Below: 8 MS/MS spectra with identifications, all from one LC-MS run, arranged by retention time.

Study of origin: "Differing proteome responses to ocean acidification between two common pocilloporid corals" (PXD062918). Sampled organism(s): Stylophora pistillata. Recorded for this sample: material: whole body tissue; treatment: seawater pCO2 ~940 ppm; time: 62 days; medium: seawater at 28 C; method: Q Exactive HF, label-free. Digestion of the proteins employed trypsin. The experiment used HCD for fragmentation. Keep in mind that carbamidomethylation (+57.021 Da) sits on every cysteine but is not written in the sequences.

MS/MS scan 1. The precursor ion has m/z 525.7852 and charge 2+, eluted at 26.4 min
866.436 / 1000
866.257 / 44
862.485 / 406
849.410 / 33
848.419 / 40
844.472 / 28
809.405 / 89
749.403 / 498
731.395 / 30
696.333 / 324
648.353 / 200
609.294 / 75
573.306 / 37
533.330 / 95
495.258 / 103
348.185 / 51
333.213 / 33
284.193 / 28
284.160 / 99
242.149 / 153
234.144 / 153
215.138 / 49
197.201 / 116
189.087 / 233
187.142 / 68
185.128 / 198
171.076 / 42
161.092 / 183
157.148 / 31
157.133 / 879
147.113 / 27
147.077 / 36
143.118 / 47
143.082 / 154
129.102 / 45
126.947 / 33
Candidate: AIGLSNFNSK - high
Fragment assignments:
866.436 / 1000 "y8"
866.257 / 44 "n/a"
862.485 / 406 "n/a"
849.410 / 33 "y8-17"
848.419 / 40 "y8-18"
844.472 / 28 "n/a"
809.405 / 89 "y7"
749.403 / 498 "n/a"
731.395 / 30 "n/a"
696.333 / 324 "y6"
648.353 / 200 "n/a"
609.294 / 75 "y5"
573.306 / 37 "n/a"
533.330 / 95 "n/a"
495.258 / 103 "y4"
348.185 / 51 "y3"
333.213 / 33 "n/a"
284.193 / 28 "n/a"
284.160 / 99 "n/a"
242.149 / 153 "b3"
234.144 / 153 "y2"
215.138 / 49 "n/a"
197.201 / 116 "n/a"
189.087 / 233 "n/a"
187.142 / 68 "n/a"
185.128 / 198 "b2"
171.076 / 42 "n/a"
161.092 / 183 "n/a"
157.148 / 31 "n/a"
157.133 / 879 "a2"
147.113 / 27 "y1"
147.077 / 36 "n/a"
143.118 / 47 "n/a"
143.082 / 154 "n/a"
129.102 / 45 "y1-18"
126.947 / 33 "n/a"
Looks chimeric with: STLTDSLVSK (2+, m/z 525.79): b2 189.087, y3 333.213, y5 533.330, y6 648.353, y7 749.403, y8 862.485

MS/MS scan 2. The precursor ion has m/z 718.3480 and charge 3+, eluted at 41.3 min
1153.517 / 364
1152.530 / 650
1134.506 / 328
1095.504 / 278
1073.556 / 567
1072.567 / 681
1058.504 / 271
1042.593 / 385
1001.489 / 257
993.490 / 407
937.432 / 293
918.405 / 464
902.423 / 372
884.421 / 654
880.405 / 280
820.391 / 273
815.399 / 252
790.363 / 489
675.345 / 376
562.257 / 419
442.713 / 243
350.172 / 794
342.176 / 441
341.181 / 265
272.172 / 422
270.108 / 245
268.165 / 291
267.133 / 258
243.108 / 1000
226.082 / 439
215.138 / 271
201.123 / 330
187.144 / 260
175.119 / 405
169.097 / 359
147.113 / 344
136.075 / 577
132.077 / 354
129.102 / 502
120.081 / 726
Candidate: RGTGGVDTASVGGTFDISNADR - fairly high
Fragment assignments:
1153.517 / 364 "n/a"
1152.530 / 650 "y11"
1134.506 / 328 "y11-18"
1095.504 / 278 "y10"
1073.556 / 567 "n/a"
1072.567 / 681 "n/a"
1058.504 / 271 "b12"
1042.593 / 385 "n/a"
1001.489 / 257 "b11"
993.490 / 407 "n/a"
937.432 / 293 "y8"
918.405 / 464 "n/a"
902.423 / 372 "b10"
884.421 / 654 "b10-18"
880.405 / 280 "n/a"
820.391 / 273 "n/a"
815.399 / 252 "b9"
790.363 / 489 "y7"
675.345 / 376 "y6"
562.257 / 419 "y5"
442.713 / 243 "b10-18^2+"
350.172 / 794 "n/a"
342.176 / 441 "n/a"
341.181 / 265 "n/a"
272.172 / 422 "n/a"
270.108 / 245 "n/a"
268.165 / 291 "n/a"
267.133 / 258 "n/a"
243.108 / 1000 "n/a"
226.082 / 439 "n/a"
215.138 / 271 "n/a"
201.123 / 330 "n/a"
187.144 / 260 "n/a"
175.119 / 405 "y1"
169.097 / 359 "n/a"
147.113 / 344 "n/a"
136.075 / 577 "n/a"
132.077 / 354 "n/a"
129.102 / 502 "n/a"
120.081 / 726 "Imm-F"

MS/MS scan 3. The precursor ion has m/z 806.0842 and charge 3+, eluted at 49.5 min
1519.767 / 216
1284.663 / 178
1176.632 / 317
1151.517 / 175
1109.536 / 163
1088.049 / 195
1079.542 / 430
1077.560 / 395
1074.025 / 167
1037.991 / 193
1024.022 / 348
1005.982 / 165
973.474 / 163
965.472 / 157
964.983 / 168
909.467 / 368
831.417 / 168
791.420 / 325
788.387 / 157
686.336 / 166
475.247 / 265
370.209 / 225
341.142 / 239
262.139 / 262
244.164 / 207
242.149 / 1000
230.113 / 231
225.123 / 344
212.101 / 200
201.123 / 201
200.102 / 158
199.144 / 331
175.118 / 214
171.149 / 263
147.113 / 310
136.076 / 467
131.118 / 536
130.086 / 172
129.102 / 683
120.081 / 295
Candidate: LQQTQAQVDEVVDIM(+15.99)KVNVDK - fairly high
Fragment assignments:
1519.767 / 216 "y13"
1284.663 / 178 "n/a"
1176.632 / 317 "y10"
1151.517 / 175 "n/a"
1109.536 / 163 "n/a"
1088.049 / 195 "y19^2+"
1079.542 / 430 "y19-17^2+"
1077.560 / 395 "y9"
1074.025 / 167 "n/a"
1037.991 / 193 "n/a"
1024.022 / 348 "y18^2+"
1005.982 / 165 "n/a"
973.474 / 163 "n/a"
965.472 / 157 "n/a"
964.983 / 168 "y17-17^2+"
909.467 / 368 "y16^2+"
831.417 / 168 "n/a"
791.420 / 325 "n/a"
788.387 / 157 "n/a"
686.336 / 166 "n/a"
475.247 / 265 "y4"
370.209 / 225 "b3"
341.142 / 239 "n/a"
262.139 / 262 "y2"
244.164 / 207 "n/a"
242.149 / 1000 "b2"
230.113 / 231 "QT internal"
225.123 / 344 "b2-17"
212.101 / 200 "QT-18 internal"
201.123 / 201 "n/a"
200.102 / 158 "QA internal"
199.144 / 331 "VV internal"
175.118 / 214 "n/a"
171.149 / 263 "VV-28 internal"
147.113 / 310 "y1"
136.076 / 467 "n/a"
131.118 / 536 "n/a"
130.086 / 172 "y1-17"
129.102 / 683 "y1-18"
120.081 / 295 "n/a"

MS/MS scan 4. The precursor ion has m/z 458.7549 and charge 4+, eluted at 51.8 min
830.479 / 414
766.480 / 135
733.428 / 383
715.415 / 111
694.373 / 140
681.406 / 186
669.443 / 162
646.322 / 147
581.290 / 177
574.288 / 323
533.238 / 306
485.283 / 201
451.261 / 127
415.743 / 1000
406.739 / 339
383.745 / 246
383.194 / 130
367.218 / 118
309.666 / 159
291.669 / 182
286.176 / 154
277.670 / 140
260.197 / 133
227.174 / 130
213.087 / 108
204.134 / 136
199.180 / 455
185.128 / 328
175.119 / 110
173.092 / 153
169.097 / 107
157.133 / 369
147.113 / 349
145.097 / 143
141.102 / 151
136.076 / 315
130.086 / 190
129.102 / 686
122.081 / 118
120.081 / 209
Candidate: M(+15.99)QKEITALAPPTM(+15.99)KIK - fairly high
Fragment assignments:
830.479 / 414 "y7"
766.480 / 135 "y7-64"
733.428 / 383 "y6"
715.415 / 111 "y6-18"
694.373 / 140 "n/a"
681.406 / 186 "n/a"
669.443 / 162 "n/a"
646.322 / 147 "b5"
581.290 / 177 "n/a"
574.288 / 323 "n/a"
533.238 / 306 "b4"
485.283 / 201 "n/a"
451.261 / 127 "y8^2+"
415.743 / 1000 "y7^2+"
406.739 / 339 "y7-18^2+"
383.745 / 246 "y7-64^2+"
383.194 / 130 "n/a"
367.218 / 118 "y6^2+"
309.666 / 159 "n/a"
291.669 / 182 "n/a"
286.176 / 154 "ITA internal"
277.670 / 140 "n/a"
260.197 / 133 "y2"
227.174 / 130 "n/a"
213.087 / 108 "n/a"
204.134 / 136 "n/a"
199.180 / 455 "n/a"
185.128 / 328 "n/a"
175.119 / 110 "n/a"
173.092 / 153 "n/a"
169.097 / 107 "n/a"
157.133 / 369 "n/a"
147.113 / 349 "y1"
145.097 / 143 "n/a"
141.102 / 151 "n/a"
136.076 / 315 "n/a"
130.086 / 190 "y1-17"
129.102 / 686 "y1-18"
122.081 / 118 "n/a"
120.081 / 209 "n/a"

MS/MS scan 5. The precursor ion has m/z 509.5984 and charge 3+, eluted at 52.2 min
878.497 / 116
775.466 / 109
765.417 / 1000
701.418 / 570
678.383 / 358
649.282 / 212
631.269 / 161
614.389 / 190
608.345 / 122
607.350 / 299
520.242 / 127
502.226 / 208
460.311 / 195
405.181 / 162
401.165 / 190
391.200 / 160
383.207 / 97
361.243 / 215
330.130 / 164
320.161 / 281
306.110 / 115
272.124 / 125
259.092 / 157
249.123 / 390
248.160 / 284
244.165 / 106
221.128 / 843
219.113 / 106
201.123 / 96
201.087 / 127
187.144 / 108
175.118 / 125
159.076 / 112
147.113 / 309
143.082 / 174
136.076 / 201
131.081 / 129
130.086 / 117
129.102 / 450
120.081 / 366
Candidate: TFAAEEISAM(+15.99)VLTK - high
Fragment assignments:
878.497 / 116 "y8"
775.466 / 109 "n/a"
765.417 / 1000 "y7"
701.418 / 570 "y7-64"
678.383 / 358 "y6"
649.282 / 212 "b6"
631.269 / 161 "b6-18"
614.389 / 190 "y6-64"
608.345 / 122 "n/a"
607.350 / 299 "y5"
520.242 / 127 "b5"
502.226 / 208 "b5-18"
460.311 / 195 "y4"
405.181 / 162 "SAM(+15.99)V internal"
401.165 / 190 "AAEE internal"
391.200 / 160 "b4"
383.207 / 97 "y7^2+"
361.243 / 215 "y3"
330.130 / 164 "AEE internal"
320.161 / 281 "b3"
306.110 / 115 "SAM(+15.99) internal"
272.124 / 125 "AAE internal"
259.092 / 157 "EE internal"
249.123 / 390 "b2"
248.160 / 284 "y2"
244.165 / 106 "n/a"
221.128 / 843 "a2"
219.113 / 106 "FA internal"
201.123 / 96 "IS internal"
201.087 / 127 "AE internal"
187.144 / 108 "n/a"
175.118 / 125 "n/a"
159.076 / 112 "SA internal"
147.113 / 309 "y1"
143.082 / 174 "AA internal"
136.076 / 201 "n/a"
131.081 / 129 "SA-28 internal"
130.086 / 117 "y1-17"
129.102 / 450 "y1-18"
120.081 / 366 "Imm-F"

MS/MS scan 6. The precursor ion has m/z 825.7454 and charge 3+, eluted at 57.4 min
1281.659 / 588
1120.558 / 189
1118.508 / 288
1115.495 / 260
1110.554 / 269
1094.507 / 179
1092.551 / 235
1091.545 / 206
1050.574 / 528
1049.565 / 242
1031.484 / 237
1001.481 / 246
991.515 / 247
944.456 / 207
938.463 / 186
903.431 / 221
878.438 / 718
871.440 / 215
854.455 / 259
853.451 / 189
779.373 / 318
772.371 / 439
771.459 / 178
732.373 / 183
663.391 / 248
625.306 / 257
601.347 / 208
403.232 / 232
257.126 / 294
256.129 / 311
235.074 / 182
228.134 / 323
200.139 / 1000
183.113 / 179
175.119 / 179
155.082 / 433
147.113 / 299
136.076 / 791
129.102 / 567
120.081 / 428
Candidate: PGTPAIGIDLGTTYSCVGVM(+15.99)QHGK - fairly high
Fragment assignments:
1281.659 / 588 "n/a"
1120.558 / 189 "n/a"
1118.508 / 288 "y10"
1115.495 / 260 "n/a"
1110.554 / 269 "y21^2+"
1094.507 / 179 "n/a"
1092.551 / 235 "n/a"
1091.545 / 206 "n/a"
1050.574 / 528 "n/a"
1049.565 / 242 "n/a"
1031.484 / 237 "y9"
1001.481 / 246 "n/a"
991.515 / 247 "n/a"
944.456 / 207 "n/a"
938.463 / 186 "n/a"
903.431 / 221 "n/a"
878.438 / 718 "n/a"
871.440 / 215 "y8"
854.455 / 259 "n/a"
853.451 / 189 "n/a"
779.373 / 318 "n/a"
772.371 / 439 "y7"
771.459 / 178 "n/a"
732.373 / 183 "n/a"
663.391 / 248 "n/a"
625.306 / 257 "n/a"
601.347 / 208 "n/a"
403.232 / 232 "n/a"
257.126 / 294 "n/a"
256.129 / 311 "b3"
235.074 / 182 "n/a"
228.134 / 323 "a3"
200.139 / 1000 "n/a"
183.113 / 179 "n/a"
175.119 / 179 "n/a"
155.082 / 433 "b2"
147.113 / 299 "y1"
136.076 / 791 "Imm-Y"
129.102 / 567 "y1-18"
120.081 / 428 "n/a"

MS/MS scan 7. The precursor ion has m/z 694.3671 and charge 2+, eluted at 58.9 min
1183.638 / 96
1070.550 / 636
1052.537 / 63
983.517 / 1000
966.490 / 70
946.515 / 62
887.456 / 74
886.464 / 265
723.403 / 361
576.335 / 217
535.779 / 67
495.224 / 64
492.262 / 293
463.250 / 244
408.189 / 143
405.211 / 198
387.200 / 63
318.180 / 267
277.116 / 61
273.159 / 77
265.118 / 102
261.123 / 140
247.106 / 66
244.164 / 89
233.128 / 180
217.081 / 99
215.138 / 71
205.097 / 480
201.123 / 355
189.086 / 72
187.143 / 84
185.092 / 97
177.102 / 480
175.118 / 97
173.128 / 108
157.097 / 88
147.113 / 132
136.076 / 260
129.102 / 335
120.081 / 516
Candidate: GFISPYFINTTK - high
Fragment assignments:
1183.638 / 96 "y10"
1070.550 / 636 "y9"
1052.537 / 63 "y9-18"
983.517 / 1000 "y8"
966.490 / 70 "y8-17"
946.515 / 62 "n/a"
887.456 / 74 "n/a"
886.464 / 265 "y7"
723.403 / 361 "y6"
576.335 / 217 "y5"
535.779 / 67 "y9^2+"
495.224 / 64 "SPYF internal"
492.262 / 293 "y8^2+"
463.250 / 244 "y4"
408.189 / 143 "PYF internal"
405.211 / 198 "b4"
387.200 / 63 "b4-18"
318.180 / 267 "b3"
277.116 / 61 "n/a"
273.159 / 77 "n/a"
265.118 / 102 "n/a"
261.123 / 140 "PY internal"
247.106 / 66 "n/a"
244.164 / 89 "n/a"
233.128 / 180 "PY-28 internal"
217.081 / 99 "n/a"
215.138 / 71 "n/a"
205.097 / 480 "b2"
201.123 / 355 "IS internal"
189.086 / 72 "n/a"
187.143 / 84 "n/a"
185.092 / 97 "SP internal"
177.102 / 480 "a2"
175.118 / 97 "n/a"
173.128 / 108 "IS-28 internal"
157.097 / 88 "SP-28 internal"
147.113 / 132 "y1"
136.076 / 260 "Imm-Y"
129.102 / 335 "y1-18"
120.081 / 516 "Imm-F"

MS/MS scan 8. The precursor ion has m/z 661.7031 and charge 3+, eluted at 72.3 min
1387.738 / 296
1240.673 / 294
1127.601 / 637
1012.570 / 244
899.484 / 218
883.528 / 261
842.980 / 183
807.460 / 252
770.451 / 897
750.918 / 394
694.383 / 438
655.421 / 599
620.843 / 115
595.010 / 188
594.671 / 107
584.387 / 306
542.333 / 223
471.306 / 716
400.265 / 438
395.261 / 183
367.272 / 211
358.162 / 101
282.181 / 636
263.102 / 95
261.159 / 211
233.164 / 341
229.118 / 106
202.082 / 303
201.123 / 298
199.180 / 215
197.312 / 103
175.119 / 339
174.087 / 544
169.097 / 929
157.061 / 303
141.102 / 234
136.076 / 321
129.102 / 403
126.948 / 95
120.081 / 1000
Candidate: NSPAIIFIDEIDAIAPKR - high
Fragment assignments:
1387.738 / 296 "y12"
1240.673 / 294 "y11"
1127.601 / 637 "y10"
1012.570 / 244 "y9"
899.484 / 218 "n/a"
883.528 / 261 "y8"
842.980 / 183 "y15^2+"
807.460 / 252 "y14^2+"
770.451 / 897 "y7"
750.918 / 394 "y13^2+"
694.383 / 438 "y12^2+"
655.421 / 599 "y6"
620.843 / 115 "y11^2+"
595.010 / 188 "y16^3+ 13C"
594.671 / 107 "y16^3+"
584.387 / 306 "y5"
542.333 / 223 "PAIIF internal"
471.306 / 716 "y4"
400.265 / 438 "y3"
395.261 / 183 "PAII internal"
367.272 / 211 "n/a"
358.162 / 101 "n/a"
282.181 / 636 "PAI internal"
263.102 / 95 "n/a"
261.159 / 211 "IF internal"
233.164 / 341 "IF-28 internal"
229.118 / 106 "ID internal"
202.082 / 303 "b2"
201.123 / 298 "ID-28 internal"
199.180 / 215 "n/a"
197.312 / 103 "n/a"
175.119 / 339 "y1"
174.087 / 544 "a2"
169.097 / 929 "PA internal"
157.061 / 303 "n/a"
141.102 / 234 "PA-28 internal"
136.076 / 321 "n/a"
129.102 / 403 "n/a"
126.948 / 95 "n/a"
120.081 / 1000 "Imm-F"